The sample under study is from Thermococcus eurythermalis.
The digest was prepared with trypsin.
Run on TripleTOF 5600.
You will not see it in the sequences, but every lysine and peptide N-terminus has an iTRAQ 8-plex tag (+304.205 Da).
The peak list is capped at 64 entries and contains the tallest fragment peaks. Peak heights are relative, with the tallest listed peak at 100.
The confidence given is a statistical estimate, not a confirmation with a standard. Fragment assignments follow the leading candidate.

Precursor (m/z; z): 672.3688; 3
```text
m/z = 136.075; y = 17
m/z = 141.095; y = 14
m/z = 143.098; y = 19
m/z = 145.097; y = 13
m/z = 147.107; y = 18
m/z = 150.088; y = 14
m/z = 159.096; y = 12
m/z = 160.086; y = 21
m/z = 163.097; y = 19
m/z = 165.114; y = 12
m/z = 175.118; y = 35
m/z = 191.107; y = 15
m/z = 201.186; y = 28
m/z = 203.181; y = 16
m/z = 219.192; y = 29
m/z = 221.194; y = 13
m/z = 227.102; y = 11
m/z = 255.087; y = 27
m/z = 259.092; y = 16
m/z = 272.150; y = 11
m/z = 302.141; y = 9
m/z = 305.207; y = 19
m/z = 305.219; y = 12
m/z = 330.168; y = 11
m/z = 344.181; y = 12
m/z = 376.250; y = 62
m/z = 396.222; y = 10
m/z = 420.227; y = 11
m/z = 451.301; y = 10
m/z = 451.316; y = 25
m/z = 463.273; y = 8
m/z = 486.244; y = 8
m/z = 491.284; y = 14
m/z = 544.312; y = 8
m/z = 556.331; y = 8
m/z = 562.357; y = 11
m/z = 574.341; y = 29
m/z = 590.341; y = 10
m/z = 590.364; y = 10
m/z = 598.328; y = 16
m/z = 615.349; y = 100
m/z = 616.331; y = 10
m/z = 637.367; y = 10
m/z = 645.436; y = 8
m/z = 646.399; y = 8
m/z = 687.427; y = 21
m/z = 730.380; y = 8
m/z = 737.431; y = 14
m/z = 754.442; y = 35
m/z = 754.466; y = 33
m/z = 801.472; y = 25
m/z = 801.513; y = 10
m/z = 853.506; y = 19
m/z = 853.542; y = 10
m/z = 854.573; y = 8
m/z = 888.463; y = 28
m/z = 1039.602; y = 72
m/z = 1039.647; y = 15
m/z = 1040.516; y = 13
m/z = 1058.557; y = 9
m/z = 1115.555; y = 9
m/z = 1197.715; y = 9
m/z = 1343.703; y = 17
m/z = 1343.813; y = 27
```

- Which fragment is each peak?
  175.118  y1
344.181  internal LTE
376.250  b1
556.331  b3-18
574.341  b3
598.328  y5-17
615.349  y5
687.427  b4
730.380  y6
801.472  b5
1058.557  y10
1115.555  y11

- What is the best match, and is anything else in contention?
  APTLNVGGLGTDPLTER (0.99)

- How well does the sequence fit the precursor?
  -7.7 ppm, based on a calculated m/z of 672.3740.